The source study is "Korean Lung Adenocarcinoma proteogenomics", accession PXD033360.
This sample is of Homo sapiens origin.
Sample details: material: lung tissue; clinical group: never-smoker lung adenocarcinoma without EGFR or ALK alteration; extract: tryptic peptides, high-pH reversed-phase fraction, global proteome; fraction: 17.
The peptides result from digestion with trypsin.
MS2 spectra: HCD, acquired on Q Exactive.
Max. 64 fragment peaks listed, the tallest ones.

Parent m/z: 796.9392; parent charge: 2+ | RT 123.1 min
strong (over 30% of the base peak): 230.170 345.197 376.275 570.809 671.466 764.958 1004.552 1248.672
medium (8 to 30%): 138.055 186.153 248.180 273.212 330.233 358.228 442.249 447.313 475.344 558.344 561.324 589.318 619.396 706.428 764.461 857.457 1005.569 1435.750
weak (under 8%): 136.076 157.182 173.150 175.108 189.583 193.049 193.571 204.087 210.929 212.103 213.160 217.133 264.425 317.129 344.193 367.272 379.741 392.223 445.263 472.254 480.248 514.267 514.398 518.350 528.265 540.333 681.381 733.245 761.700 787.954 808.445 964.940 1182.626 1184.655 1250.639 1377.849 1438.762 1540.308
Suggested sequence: (tmt)-DPFPNSSTAAK(tmt)
Estimated probability: 99%
PTMs: a TMT 6/10/11-plex tag on the N-terminus and a TMT 6/10/11-plex tag on K11 | Calculated mass: 1591.8612 Da | Error: +1.7 ppm | Source protein: Disintegrin and metalloproteinase domain-containing protein 17 (ADAM17, P78536) | Location: 780-790
Peaks accounted for:
| m/z | ion |
|---|---|
| 230.170 | cleaved tag |
| 345.197 | b1 |
| 376.275 | y1 |
| 442.249 | b2 |
| 447.313 | y2 |
| 518.350 | y3 |
| 561.324 | a3 |
| 589.318 | b3 |
| 619.396 | y4 |
| 706.428 | y5 |
| 1004.552 | y8 |
| 1248.672 | y10 |